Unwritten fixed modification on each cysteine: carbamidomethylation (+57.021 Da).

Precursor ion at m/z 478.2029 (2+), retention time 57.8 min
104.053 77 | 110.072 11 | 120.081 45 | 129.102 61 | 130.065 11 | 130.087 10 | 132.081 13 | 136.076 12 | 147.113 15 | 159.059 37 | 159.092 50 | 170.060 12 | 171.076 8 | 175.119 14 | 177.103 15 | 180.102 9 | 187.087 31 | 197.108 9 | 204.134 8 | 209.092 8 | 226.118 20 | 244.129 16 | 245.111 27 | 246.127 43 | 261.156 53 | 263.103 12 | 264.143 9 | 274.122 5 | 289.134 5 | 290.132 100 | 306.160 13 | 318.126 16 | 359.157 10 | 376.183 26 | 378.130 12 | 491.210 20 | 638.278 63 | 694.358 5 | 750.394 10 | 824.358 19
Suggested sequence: MWFDDNK
Posterior probability: 99%
Modified residues: none; Formula: C43H58N10O13S; Calculated monoisotopic mass: 954.3906 Da; Mass error: +0.7 ppm; Share of listed intensity explained: 64%; Bonds covered: 6 of 6; Protein: Tetraspanin-9 (TSPAN9, O75954); Neutral mass: 954.391 Da
Marked peaks:
104.053: Imm-M
120.081: Imm-F
129.102: y1-H2O
130.087: y1-NH3
147.113: y1
159.092: Imm-W
244.129: y2-NH3
261.156: y2
263.103: internal FD
290.132: a2
318.126: b2
359.157: y3-NH3
376.183: y3
378.130: internal FDD
491.210: y4
638.278: y5
824.358: y6

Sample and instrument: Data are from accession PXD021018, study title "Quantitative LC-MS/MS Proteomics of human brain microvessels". Sampled organism(s): Homo sapiens. Recorded for this sample: material: brain microvessels; extract: tryptic peptides (FASP). Digest: trypsin. Peptides were fragmented with HCD and the spectra were recorded on Q Exactive HF.